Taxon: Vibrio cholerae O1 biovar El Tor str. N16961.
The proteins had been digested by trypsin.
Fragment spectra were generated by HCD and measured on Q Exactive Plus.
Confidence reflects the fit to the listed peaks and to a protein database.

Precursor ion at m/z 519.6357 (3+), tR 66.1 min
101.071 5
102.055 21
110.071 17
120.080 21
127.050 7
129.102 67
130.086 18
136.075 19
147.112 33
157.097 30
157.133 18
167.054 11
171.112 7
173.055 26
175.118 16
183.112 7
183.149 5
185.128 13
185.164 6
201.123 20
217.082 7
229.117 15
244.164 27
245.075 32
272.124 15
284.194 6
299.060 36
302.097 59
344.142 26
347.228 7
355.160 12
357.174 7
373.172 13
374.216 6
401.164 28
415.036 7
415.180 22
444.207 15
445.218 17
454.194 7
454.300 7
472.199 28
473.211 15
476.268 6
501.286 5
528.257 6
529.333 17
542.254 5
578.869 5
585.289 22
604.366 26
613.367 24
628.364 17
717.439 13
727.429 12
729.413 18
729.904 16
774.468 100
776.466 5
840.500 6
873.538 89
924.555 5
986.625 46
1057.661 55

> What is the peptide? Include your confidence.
{"VGDEVAIVGIKETVK": "confident"}

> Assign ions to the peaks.
147.112 = y1, 347.228 = y3, 476.268 = y4, 604.366 = y5, 774.468 = y7, 873.538 = y8, 986.625 = y9, 1057.661 = y10, 529.333 = y10++, 578.869 = y11++, 729.413 = y14++, 157.097 = b2, 272.124 = b3, 401.164 = b4, 130.086 = y1-NH3, 129.102 = a2, 373.172 = a4, 157.133 = internal-AI-CO, 171.112 = internal-VA, 173.055 = internal-GD, 183.112 = internal-TV-H2O, 185.128 = internal-AI, 201.123 = internal-TV, 217.082 = internal-DE-CO, 229.117 = internal-EV, 245.075 = internal-DE, 284.194 = internal-VAI, 302.097 = internal-GDE, 344.142 = internal-DEV, 415.180 = internal-DEVA, 102.055 = Imm-E

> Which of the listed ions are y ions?
y1, y3, y4, y5, y7, y8, y9, y10, y11 and y14.

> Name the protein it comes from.
Elongation factor Tu-A (tufA, Q9KV37), residues 239 to 253 (shared; other genes: 1).